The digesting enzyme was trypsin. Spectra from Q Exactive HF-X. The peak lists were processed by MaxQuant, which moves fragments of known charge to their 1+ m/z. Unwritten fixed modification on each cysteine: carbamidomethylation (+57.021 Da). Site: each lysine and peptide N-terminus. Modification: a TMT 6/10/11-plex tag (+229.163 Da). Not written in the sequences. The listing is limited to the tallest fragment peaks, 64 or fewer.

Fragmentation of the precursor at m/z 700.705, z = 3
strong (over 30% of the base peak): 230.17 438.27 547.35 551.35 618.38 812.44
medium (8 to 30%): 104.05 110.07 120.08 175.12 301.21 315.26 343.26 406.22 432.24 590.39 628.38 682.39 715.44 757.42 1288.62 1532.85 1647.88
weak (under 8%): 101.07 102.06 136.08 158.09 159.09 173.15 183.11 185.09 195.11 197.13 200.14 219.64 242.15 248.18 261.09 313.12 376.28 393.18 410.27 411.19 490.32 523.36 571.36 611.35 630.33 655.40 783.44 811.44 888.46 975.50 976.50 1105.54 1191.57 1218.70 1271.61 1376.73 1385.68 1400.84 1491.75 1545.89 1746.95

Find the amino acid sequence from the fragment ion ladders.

With m/z 700.705 and charge 3+, the precursor has a neutral mass of 2099.093 Da.

The y-ion series, read from the C-terminus, with a start of 19.018 (water plus a proton):
y1 175.12: +156.10 = R
y ion 571.36: +396.24 = an unread stretch
y ion 628.38: +57.02 = G
y ion 757.42: +129.04 = E
y ion 888.46: +131.04 = M
y ion 975.50: +87.04 = S
y ion 1191.57: +216.07 = a gap consistent with D + T, or E + S
y ion 1288.62: +97.05 = P
y ion 1385.68: +97.06 = P
Difference between MH+ and the last y ion: 714.42 = an unread stretch

b ions: N-terminus first, starting mass one proton (1.007):
b1 343.26: +342.25 = L/I with the terminal +229.16
b2 490.32: +147.06 = F
b3 547.35: +57.03 = G
b4 618.38: +71.03 = A
b5 715.44: +97.06 = P

Reading, N- to C-terminus: LFGAPPP[gap 216.07]SMEG[gap 396.24]R (unresolved stretches are given as masses). L stands for leucine or isoleucine, which have the same mass.

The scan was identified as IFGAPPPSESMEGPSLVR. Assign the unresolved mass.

216.07 Da is SE, whose residues add up to 216.075.
396.24 Da is PSLV, whose residues add up to 396.237.
Peptide mass: 2099.092 Da (calculated).

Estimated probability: 99%
Peak identities: 102.06 imm E, 104.05 imm M, 120.08 imm F, 158.09 y1-NH3, 175.12 y1, 185.09 int PS, 195.11 int PP, 230.17 intact tag, 261.09 int ME, 315.26 a1, 343.26 b1, 411.19 int PPSE, 490.32 b2, 547.35 b3, 571.36 y5, 590.39 a4, 611.35 y6-NH3, 618.38 b4, 628.38 y6, 715.44 b5, 757.42 y7, 888.46 y8, 975.50 y9, 1191.57 y11, 1288.62 y12, 1385.68 y13